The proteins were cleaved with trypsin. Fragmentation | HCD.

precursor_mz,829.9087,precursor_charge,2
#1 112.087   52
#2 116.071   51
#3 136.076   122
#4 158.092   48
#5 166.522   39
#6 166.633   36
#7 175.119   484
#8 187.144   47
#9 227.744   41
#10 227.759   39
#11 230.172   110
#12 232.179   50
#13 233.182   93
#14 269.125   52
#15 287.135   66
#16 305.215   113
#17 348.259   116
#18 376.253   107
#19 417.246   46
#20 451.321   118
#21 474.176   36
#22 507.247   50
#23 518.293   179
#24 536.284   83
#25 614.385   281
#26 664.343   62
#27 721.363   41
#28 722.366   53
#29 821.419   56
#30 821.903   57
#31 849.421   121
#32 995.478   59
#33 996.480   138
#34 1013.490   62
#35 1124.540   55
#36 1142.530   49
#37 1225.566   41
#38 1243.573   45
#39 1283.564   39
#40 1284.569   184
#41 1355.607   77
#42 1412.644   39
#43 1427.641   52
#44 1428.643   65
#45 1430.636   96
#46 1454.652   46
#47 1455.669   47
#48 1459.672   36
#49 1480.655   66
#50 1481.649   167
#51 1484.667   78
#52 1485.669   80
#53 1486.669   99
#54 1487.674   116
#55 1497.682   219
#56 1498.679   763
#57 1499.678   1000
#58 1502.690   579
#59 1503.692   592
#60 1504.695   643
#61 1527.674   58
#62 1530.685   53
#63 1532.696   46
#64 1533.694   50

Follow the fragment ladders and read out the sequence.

Precursor m/z 829.9087, charge 2+, neutral mass 1657.803 Da.

Series: y; read from: C-terminus; start: water plus a proton (19.018):
y1 175.119: +156.101 = R
y3 417.246: +242.127 = perhaps E + L/I (order unknown)
y4 518.293: +101.047 = T
y? 995.478: +477.185 = an unread stretch
y? 1283.564: +288.086 = perhaps C(+57.02) + Q (order unknown)
Spacing between the final y ion and MH+: 375.25 = A with the terminal +304.21

b series, N-terminal residue first, counted from a proton (1.007):
b1 376.253: +375.246 = A with the terminal +304.21
b2 536.284: +160.031 = C(+57.02)
b3 664.343: +128.059 = Q
b4 721.363: +57.020 = G
b5 849.421: +128.058 = Q

Between the cleavages of b 849.421 and y 518.293, by the precursor mass: 292.10 = perhaps E + Y (order unknown)

Combined: [+304.2071]-AC[+57.0215]QGQ(292.10 Da)T(242.127 Da)R. These steps give only the mass of each gap.

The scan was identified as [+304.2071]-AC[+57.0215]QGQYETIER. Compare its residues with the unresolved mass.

292.10 Da is YE, whose residues add up to 292.106.
242.127 Da is IE, whose residues add up to 242.127.
The peptide's calculated mass is 1657.805 Da.

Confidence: 0.99
Peaks accounted for: immonium R-NH3 = 112.087 | immonium Y = 136.076 | y1-NH3 = 158.092 | y1 = 175.119 | y2-NH3 = 287.135 | intact tag = 305.215 | a1 = 348.259 | b1 = 376.253 | y3 = 417.246 | y4 = 518.293 | b2 = 536.284 | b3 = 664.343 | b4 = 721.363 | b5 = 849.421 | y8 = 995.478 | y10 = 1283.564